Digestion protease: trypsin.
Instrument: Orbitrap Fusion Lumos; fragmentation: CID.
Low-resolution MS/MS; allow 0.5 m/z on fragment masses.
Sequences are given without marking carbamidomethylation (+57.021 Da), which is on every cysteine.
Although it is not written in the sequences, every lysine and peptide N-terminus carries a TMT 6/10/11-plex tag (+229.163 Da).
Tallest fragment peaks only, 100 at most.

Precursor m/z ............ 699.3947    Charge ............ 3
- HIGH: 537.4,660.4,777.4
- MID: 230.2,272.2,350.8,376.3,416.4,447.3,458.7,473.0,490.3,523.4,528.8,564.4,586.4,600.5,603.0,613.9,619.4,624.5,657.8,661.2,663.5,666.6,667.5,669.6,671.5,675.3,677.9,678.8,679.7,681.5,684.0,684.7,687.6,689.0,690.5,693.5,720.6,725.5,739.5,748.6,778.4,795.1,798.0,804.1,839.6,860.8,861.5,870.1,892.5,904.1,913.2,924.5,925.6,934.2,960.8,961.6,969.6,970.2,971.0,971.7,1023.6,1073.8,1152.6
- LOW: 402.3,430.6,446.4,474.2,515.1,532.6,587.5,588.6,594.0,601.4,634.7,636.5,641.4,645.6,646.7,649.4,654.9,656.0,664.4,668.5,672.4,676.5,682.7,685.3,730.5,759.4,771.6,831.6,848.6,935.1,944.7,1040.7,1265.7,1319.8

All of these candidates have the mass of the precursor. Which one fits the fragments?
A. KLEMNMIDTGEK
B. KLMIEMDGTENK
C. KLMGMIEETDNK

Final answer: B, KLMIEMDGTENK.

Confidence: 0.99
Marked peaks:
mz,ion
376.3,y1+
416.4,b3++
473.0,b4++
490.3,y2+
537.4,b5++
603.0,b6++
619.4,y3+
660.4,b7++
689.0,b8++
693.5,parent-H2O+++
739.5,b9++
759.4,y5-H2O+
777.4,y5+
778.4,y5+ isotope
804.1,b10++
831.6,b3+
892.5,y6+
944.7,b4+
1023.6,y7+
1073.8,b5+
1152.6,y8+
1265.7,y9+
1319.8,b7+